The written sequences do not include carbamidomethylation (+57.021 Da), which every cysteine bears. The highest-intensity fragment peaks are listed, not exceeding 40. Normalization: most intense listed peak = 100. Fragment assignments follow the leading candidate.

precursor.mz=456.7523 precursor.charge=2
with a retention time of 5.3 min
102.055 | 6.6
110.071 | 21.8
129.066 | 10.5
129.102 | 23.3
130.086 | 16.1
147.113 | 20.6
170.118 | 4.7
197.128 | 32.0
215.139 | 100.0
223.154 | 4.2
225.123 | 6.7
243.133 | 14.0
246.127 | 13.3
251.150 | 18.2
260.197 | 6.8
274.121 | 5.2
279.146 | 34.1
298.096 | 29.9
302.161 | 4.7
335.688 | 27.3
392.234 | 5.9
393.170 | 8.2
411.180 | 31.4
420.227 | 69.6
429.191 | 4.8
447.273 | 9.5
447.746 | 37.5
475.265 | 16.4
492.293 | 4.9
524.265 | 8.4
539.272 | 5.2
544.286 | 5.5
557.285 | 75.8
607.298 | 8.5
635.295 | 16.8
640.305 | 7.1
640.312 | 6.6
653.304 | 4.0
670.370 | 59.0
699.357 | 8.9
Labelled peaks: y1 at 147.113 | y2 at 260.197 | y3 at 420.227 | y4 at 557.285 | y4++ at 279.146 | y5 at 670.370 | y5++ at 335.688 | y6++ at 392.234 | b2 at 243.133 | b5 at 653.304 | y1-H2O at 129.102 | y1-NH3 at 130.086 | y4-H2O at 539.272 | b2-H2O at 225.123 | b4-H2O at 475.265 | b5-H2O at 635.295 | a1 at 102.055 | a2 at 215.139 | precursor-H2O++ at 447.746 | internal LH-CO at 223.154 | internal CL-CO at 246.127 | internal LH at 251.150 | internal CL at 274.121 | internal HC at 298.096 | internal LHC at 411.180 | internal ILHC at 524.265 | immonium H at 110.071
Sequences that fit:
1. EILHCLK - 0.99
Theoretical neutral mass: 911.4899 Da
Matched intensity: 85%

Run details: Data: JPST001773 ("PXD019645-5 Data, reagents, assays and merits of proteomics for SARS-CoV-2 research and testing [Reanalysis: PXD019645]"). Deep-scale proteomes of cell line models used in SARS-CoV-2 research (Calu-3, Caco-2, ACE2-transfected A549, Vero E6) and proteome changes upon viral infection of Vero E6 cells, reanalysed here. Proteolysis was carried out with trypsin. Instrument: Orbitrap Fusion Lumos.